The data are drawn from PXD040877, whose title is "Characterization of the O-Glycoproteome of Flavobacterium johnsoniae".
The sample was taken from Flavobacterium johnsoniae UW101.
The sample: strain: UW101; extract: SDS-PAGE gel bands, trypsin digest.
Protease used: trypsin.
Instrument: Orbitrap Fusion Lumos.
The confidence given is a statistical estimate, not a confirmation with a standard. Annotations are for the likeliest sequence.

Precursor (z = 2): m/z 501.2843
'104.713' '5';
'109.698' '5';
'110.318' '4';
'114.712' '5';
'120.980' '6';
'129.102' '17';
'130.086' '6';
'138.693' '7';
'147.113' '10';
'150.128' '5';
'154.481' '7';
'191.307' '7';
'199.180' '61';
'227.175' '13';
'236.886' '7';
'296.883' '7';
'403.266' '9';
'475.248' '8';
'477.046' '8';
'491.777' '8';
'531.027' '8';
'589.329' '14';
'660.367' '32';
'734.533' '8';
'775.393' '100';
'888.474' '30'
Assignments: 129.102 y1-H2O+, 130.086 y1-NH3+, 147.113 y1+, 199.180 a2+, 227.175 b2+, 660.367 y7+, 775.393 y8+, 888.474 y9+
Likeliest peptide: IIDQGAGISK (0.90)
Modifications: none | Calculated monoisotopic mass: 1000.5553 Da | Mass error: -1.3 ppm | Explained intensity: 68% | Backbone bonds with an ion: 4 of 9 | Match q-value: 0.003 | From protein: histidine kinase (Fjoh_3919, A5FCY4) | Observed mass: 1000.554 Da